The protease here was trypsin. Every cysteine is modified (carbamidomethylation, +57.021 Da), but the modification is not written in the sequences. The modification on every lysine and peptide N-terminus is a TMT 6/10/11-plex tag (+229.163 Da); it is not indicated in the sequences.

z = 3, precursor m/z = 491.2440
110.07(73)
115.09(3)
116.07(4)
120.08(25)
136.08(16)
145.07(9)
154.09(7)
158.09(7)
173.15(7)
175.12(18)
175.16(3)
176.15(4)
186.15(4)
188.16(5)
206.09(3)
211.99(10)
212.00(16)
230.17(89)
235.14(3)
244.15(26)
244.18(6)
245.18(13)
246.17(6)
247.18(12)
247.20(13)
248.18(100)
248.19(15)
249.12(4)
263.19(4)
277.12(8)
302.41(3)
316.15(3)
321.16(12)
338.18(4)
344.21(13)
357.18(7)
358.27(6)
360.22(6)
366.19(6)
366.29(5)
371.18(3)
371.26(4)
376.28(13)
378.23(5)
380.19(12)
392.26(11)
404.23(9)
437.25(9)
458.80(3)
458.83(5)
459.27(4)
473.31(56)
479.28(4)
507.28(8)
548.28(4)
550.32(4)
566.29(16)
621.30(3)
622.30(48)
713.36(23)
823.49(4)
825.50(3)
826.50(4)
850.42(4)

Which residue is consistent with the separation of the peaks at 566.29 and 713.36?
Delta = 147.07; match: phenylalanine (F) (residue mass 147.07).

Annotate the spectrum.
imm H 110.07, imm F 120.08, imm Y 136.08, y1-NH3 158.09, y1 175.12, intact tag 230.17, y2-NH3 321.16, y2 338.18, b1 344.21, y5 2+ 357.18, b4-H2O 2+ 371.18, b4 2+ 380.19, y3 437.25, a2 479.28, b2 507.28, y4-H2O 548.28, y4 566.29, b3 622.30, y5 713.36, y6 850.42

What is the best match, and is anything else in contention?
NYDHFEVYR, high, 99%

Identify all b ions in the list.
b1, b2, b3 and b4.